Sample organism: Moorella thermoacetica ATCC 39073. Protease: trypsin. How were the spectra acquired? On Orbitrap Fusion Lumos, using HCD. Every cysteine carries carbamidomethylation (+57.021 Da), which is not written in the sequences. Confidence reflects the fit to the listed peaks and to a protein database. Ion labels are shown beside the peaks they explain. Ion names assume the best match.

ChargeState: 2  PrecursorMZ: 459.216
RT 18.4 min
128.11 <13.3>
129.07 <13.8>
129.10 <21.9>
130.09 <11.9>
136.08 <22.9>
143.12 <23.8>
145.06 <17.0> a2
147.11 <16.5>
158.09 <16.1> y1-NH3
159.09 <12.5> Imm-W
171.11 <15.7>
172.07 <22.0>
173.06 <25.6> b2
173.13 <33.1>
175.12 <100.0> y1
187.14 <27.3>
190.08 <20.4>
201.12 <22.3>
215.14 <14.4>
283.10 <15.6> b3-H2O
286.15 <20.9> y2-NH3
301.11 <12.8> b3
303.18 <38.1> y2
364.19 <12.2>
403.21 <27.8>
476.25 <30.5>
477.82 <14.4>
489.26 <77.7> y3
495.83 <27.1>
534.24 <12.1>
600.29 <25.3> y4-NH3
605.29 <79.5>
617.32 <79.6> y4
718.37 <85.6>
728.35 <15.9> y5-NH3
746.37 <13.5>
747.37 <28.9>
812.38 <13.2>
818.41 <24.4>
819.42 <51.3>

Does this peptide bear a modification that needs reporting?
Modifications to report: none.

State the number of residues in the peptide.
It contains 7 residues.

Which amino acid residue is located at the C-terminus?
Arginine, written R.

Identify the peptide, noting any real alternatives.
DGQQWQR, probability 99%

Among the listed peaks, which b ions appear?
b2 and b3.

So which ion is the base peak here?
Assignment for m/z 175.12: y1, i.e. the last residue (R), charge 1+.

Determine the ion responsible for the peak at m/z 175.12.
m/z 175.12 is due to y1, that is, the last residue (R), charge 1+.

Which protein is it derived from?
protein-glutamate O-methyltransferase (Moth_0801, Q2RKC0), residues 52 to 58; it is shared, with other genes numbering 1.